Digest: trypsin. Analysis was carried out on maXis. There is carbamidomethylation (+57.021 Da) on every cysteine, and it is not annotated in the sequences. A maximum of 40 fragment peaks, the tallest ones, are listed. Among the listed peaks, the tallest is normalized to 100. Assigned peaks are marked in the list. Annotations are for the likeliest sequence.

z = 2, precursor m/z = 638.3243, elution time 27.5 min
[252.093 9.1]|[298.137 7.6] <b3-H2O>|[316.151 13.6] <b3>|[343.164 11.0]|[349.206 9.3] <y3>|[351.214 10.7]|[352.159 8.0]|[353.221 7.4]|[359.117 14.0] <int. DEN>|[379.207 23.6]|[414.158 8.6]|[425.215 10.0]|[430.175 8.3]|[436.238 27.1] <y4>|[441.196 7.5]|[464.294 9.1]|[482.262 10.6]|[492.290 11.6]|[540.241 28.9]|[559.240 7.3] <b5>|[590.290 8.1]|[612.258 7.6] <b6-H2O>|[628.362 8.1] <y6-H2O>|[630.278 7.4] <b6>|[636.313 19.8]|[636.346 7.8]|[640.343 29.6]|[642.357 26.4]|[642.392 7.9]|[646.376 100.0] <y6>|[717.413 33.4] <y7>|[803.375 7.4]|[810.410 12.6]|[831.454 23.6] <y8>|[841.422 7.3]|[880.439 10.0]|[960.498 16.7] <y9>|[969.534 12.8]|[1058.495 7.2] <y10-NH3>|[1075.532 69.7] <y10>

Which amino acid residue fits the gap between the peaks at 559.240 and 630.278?
Peak-to-peak difference 71.038; matches alanine (A), residue mass 71.037.

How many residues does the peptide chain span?
It has 12 residues.

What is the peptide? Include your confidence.
SIDENAPLSTTK - high